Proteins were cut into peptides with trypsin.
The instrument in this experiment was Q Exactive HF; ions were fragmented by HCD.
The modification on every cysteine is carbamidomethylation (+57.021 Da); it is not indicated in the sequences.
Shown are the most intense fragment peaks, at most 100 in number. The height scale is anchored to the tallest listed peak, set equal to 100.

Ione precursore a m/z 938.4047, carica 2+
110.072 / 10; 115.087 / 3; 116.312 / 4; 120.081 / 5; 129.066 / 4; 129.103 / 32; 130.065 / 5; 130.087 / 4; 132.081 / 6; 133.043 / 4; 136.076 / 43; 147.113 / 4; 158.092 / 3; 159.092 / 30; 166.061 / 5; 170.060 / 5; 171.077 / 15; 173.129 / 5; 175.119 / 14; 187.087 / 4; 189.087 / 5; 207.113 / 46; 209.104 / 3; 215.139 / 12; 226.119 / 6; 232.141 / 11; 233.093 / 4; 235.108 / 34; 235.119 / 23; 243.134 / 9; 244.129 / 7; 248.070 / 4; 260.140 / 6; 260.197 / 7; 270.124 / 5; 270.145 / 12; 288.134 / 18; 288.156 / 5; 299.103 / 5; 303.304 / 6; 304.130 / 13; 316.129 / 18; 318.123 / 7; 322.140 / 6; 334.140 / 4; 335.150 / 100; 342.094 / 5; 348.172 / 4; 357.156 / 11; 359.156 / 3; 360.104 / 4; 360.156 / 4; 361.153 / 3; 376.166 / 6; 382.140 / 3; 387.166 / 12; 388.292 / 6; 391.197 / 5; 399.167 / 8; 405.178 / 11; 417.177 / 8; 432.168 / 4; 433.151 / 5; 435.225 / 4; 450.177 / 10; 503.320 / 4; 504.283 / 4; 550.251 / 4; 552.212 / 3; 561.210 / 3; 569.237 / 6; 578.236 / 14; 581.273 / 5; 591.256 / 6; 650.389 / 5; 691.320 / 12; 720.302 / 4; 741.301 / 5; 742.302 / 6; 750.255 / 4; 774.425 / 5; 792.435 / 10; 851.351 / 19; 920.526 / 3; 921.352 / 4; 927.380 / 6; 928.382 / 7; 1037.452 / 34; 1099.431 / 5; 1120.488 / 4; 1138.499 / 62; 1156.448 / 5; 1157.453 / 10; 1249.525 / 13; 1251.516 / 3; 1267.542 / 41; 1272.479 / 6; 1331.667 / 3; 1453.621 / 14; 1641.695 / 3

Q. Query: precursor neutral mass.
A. 1874.795 Da, which is the difference m/z − 1.00728 multiplied by 2.

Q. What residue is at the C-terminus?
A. Arginine, i.e. R.

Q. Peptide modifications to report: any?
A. Nope.

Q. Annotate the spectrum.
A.
| m/z | ion |
|---|---|
| 133.043 | immonium C(cam) |
| 136.076 | immonium Y |
| 158.092 | y1-NH3 |
| 159.092 | immonium W |
| 171.077 | ST-H2O internal |
| 175.119 | y1 |
| 189.087 | ST internal |
| 207.113 | a2 |
| 235.108 | b2 |
| 248.070 | SC internal |
| 260.140 | TW-CO internal |
| 270.124 | TW-H2O internal |
| 270.145 | TVS-H2O internal |
| 288.134 | TW internal |
| 288.156 | TVS internal |
| 304.130 | b3-H2O |
| 316.129 | WE internal |
| 318.123 | y2-NH3 |
| 322.140 | b3 |
| 335.150 | y2 |
| 361.153 | SCL internal |
| 399.167 | TWE-H2O internal |
| 405.178 | b4-H2O |
| 417.177 | TWE internal |
| 432.168 | y3-H2O |
| 433.151 | y3-NH3 |
| 450.177 | y3 |
| 561.210 | y4-NH3 |
| 578.236 | y4 |
| 591.256 | b5-H2O |
| 691.320 | y5 |
| 720.302 | b6-H2O |
| 851.351 | y6 |
| 921.352 | y7-NH3 |
| 1037.452 | y8 |
| 1120.488 | y9-H2O |
| 1138.499 | y9 |
| 1249.525 | y10-H2O |
| 1267.542 | y10 |
| 1453.621 | y11 |
| 1641.695 | y13 |

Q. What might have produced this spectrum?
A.
  AYSTWETVSCLQDCR [almost certain]

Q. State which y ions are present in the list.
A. y1, y2, y3, y4, y5, y6, y8, y9, y10, y11 and y13.

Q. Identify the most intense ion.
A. The peak at m/z 335.150 is y2: the last 2 residues (CR), charge 1+.

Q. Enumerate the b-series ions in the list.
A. b2 and b3.

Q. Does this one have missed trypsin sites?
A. No.